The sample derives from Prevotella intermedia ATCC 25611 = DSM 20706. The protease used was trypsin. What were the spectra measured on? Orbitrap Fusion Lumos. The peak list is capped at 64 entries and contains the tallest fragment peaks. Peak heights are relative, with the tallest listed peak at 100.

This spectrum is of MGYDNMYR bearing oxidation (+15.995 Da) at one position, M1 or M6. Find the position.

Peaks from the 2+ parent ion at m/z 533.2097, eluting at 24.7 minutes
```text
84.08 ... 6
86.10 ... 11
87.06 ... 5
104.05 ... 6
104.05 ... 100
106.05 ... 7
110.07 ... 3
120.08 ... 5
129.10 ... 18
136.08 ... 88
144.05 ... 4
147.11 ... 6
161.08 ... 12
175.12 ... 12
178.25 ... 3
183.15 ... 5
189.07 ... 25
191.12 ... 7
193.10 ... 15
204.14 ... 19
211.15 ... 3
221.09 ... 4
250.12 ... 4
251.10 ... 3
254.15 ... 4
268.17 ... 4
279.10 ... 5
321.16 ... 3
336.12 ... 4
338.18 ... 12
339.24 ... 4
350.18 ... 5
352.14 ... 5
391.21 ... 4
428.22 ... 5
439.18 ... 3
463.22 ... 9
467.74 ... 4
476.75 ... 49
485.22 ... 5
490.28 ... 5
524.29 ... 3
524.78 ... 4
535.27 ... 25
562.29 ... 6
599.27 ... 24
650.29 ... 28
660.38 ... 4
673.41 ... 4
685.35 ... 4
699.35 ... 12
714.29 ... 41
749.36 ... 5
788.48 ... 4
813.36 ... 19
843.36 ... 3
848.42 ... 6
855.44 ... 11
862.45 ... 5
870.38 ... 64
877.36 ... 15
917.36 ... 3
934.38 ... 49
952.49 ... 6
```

The site of modification is M6; the peptide is MGYDNM[+15.9949]YR. Modification at M6 explains b2+ at 189.07, y5+ at 714.29 and y7+ at 934.38; modification at M1 does not.

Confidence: firm
Labelled peaks: 104.05 (imm. M), 136.08 (imm. Y), 870.38 (y7-CH4SO+), 934.38 (y7+), 714.29 (y5+), 650.29 (y5-CH4SO+), 535.27 (y4-CH4SO+), 189.07 (b2+), 599.27 (y4+), 813.36 (y6-CH4SO+), 193.10 (internal GY-CO), 877.36 (y6+), 175.12 (y1+), 338.18 (y2+), 161.08 (a2+), 279.10 (internal YD), 485.22 (y3+), 352.14 (b3+), 87.06 (imm. N), 336.12 (internal GYD), 221.09 (internal GY), 439.18 (y6++), 917.36 (y7-NH3+), 321.16 (y2-NH3+), 251.10 (internal YD-CO)
Probably co-isolated: LPGVHVGSDGK, 2+, precursor 533.29. Ions: 147.11 (y1+), 204.14 (y2+), 211.15 (b2+), 268.17 (b3+), 463.22 (y5+), 562.29 (y6+), 699.35 (y7+), 855.44 (y9+), 862.45 (b9+), 952.49 (y10+)